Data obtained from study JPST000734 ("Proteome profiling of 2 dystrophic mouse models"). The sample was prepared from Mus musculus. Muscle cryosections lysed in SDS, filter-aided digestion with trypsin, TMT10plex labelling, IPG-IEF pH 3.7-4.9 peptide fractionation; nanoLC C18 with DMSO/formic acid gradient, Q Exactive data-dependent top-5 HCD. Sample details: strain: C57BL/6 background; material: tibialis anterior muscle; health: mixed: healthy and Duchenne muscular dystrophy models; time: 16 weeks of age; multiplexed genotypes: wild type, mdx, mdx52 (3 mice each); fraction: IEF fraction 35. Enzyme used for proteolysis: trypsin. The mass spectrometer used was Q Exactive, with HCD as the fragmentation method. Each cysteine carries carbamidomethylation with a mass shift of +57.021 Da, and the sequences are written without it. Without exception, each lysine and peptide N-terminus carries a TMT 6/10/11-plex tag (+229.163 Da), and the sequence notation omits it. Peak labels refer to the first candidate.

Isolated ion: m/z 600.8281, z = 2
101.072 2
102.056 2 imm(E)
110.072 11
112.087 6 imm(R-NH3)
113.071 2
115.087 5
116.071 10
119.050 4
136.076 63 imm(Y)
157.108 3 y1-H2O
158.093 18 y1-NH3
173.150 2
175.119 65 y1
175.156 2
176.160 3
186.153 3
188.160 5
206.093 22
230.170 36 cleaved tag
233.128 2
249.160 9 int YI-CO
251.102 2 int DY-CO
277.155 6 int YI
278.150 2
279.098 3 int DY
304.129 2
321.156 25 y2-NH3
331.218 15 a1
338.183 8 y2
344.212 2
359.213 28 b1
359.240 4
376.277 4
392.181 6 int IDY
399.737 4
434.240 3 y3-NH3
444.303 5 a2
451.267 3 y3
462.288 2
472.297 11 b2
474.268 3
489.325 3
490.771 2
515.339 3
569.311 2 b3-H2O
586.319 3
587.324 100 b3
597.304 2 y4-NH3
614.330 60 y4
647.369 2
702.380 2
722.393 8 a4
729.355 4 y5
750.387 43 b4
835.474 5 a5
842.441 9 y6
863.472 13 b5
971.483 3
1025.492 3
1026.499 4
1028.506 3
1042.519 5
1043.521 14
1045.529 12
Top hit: EIDYIYR
Reliability: 99%
Mods: only the fixed ones
Cleavages seen: 6 of 6
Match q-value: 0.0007
Organism: Mus musculus
Order not fixed by the main ion series: none